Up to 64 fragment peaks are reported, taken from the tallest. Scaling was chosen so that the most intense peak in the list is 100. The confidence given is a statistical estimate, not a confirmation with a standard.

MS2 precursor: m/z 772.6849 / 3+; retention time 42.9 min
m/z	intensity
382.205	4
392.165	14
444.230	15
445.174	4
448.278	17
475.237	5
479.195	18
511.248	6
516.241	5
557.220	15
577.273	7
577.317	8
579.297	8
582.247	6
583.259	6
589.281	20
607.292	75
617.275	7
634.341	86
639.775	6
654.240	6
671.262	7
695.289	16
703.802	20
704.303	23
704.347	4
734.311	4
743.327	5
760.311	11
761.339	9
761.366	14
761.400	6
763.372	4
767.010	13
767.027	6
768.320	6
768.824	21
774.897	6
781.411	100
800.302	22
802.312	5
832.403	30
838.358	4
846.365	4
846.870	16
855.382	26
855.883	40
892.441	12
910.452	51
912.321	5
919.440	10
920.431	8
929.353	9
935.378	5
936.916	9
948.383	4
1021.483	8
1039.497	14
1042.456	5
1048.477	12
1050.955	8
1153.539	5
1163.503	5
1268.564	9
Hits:
* KSPMYPGASEDNDEFAESTLK: 65%
* KSPMYPGASEDNEDFAESTLK: 35%
The peaks leave doubt about the order of one residue pair.
Ions assigned (top candidate):
int PMY 392.17
b4 444.23
y4 448.28
int SPMY 479.20
y9-H2O^2 511.25
int PGASED 557.22
y10^2 577.27
y5 577.32
a5 579.30
b5-H2O 589.28
b5 607.29
int PMYPGA 617.28
b6 704.35
y13-NH3^2 734.31
b7 761.37
precursor-NH3^3 767.01
b8 832.40
y16-H2O^2 846.37
y16-NH3^2 846.87
y16^2 855.38
y16^2 13C 855.88
b9 919.44
y17^2 936.92
y9-H2O 1021.48
y9 1039.50
y19-NH3^2 1042.46
b10 1048.48
y19^2 1050.96
y10 1153.54
b11 1163.50
y11 1268.56

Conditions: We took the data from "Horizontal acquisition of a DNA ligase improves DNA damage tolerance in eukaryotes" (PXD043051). The biological material was derived from Adineta vaga. Experimental condition: material: whole animal soluble protein extract. The digestion used trypsin. Data were collected on timsTOF Pro.